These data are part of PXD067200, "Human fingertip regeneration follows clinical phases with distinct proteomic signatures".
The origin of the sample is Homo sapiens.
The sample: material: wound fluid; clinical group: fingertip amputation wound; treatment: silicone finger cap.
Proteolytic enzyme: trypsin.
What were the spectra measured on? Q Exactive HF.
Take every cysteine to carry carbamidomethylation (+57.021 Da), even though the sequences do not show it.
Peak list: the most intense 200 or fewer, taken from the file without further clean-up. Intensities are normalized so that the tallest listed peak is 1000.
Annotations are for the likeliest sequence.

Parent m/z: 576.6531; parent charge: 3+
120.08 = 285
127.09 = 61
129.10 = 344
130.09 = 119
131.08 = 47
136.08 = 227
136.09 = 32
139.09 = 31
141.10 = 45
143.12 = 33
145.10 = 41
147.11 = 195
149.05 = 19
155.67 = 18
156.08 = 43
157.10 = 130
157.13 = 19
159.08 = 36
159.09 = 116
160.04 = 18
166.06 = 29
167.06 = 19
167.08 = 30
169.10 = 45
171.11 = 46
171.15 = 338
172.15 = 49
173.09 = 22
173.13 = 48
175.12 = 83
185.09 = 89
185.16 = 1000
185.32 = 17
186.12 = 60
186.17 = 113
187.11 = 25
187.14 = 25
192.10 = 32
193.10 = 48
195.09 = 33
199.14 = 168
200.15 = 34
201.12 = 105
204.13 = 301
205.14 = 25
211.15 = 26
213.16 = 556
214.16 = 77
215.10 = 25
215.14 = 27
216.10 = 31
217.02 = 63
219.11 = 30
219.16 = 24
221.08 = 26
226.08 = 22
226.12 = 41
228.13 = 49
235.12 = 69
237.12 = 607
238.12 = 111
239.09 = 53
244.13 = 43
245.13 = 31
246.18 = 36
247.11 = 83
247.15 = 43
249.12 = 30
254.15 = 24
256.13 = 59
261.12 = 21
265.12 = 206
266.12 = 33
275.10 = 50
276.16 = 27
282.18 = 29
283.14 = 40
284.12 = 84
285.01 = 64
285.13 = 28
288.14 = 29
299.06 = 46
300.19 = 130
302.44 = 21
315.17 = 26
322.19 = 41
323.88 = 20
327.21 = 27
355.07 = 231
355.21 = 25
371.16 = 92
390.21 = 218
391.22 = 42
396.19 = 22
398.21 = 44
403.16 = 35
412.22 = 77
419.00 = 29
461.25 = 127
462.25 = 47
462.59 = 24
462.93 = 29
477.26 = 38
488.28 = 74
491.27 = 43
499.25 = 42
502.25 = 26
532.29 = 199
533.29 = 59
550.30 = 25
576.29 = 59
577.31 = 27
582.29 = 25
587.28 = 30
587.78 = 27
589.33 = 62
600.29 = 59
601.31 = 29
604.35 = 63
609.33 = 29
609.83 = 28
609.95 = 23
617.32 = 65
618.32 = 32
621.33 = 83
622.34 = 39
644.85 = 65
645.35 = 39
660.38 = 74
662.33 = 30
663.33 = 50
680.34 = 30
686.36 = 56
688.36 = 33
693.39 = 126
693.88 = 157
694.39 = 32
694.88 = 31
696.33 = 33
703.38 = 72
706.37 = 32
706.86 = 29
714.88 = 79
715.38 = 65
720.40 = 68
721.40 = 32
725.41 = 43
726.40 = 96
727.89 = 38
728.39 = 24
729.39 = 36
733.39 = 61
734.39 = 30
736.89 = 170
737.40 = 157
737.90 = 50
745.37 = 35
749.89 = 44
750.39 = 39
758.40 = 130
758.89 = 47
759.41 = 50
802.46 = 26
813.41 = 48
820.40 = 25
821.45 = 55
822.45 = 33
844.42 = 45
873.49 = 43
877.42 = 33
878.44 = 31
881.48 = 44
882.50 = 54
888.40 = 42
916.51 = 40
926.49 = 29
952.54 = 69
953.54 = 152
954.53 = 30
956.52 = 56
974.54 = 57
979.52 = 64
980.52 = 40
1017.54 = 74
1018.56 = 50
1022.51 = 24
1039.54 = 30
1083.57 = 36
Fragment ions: 129.10 = y1-H2O; 130.09 = y1-NH3; 147.11 = y1; 159.09 = imm(W); 185.16 = a2; 186.12 = y2-H2O; 186.17 = a2 isotope; 187.11 = y2-NH3; 204.13 = y2; 205.14 = y2 isotope; 213.16 = b2; 214.16 = b2 isotope; 256.13 = int(SPA); 282.18 = b3-H2O; 284.12 = int(PAD); 285.13 = int(PAD) isotope; 300.19 = b3; 315.17 = int(TNV); 371.16 = int(SPAD); 390.21 = y3; 391.22 = y3 isotope; 461.25 = y4; 462.25 = y4 isotope; 532.29 = y5; 533.29 = y5 isotope; 660.38 = y6; 706.37 = y13-NH3++; 706.86 = y13-NH3++ isotope; 714.88 = y13++; 715.38 = y13++ isotope; 749.89 = y14-NH3++; 750.39 = y14-NH3++ isotope; 758.40 = y14++; 873.49 = y8; 956.52 = y9-H2O; 974.54 = y9
What it could be: {"VLSPADK[Carbamyl]TNVKAAWGK": 0.60, "VLSPADKTNVK[Carbamyl]AAWGK": 0.20}
Precursor neutral mass: 1726.937 Da